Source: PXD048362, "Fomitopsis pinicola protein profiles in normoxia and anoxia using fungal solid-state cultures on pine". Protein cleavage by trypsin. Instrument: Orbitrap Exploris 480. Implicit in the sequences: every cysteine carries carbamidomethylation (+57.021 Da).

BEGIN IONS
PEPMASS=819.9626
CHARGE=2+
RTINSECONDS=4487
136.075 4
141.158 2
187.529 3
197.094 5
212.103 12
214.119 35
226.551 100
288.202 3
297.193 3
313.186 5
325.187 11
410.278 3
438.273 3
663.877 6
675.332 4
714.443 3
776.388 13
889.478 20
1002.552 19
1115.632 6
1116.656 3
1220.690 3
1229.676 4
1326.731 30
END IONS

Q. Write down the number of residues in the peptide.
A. It has 15 residues.

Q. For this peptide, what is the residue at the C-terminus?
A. R, that is, arginine.

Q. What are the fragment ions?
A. y2 = 288.202, y6 = 675.332, y7 = 776.388, y8 = 889.478, y9 = 1002.552, y10 = 1115.632, y11 = 1229.676, y12 = 1326.731, y12++ = 663.877, b2 = 214.119, b3 = 313.186, b2-NH3 = 197.094, int. PN = 212.103, int. PNI = 325.187

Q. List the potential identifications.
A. VNVPNIILTNSGELR
Probability correct: 99%

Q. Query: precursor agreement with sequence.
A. That is an error of +0.4 ppm, since the calculated m/z is 819.9623.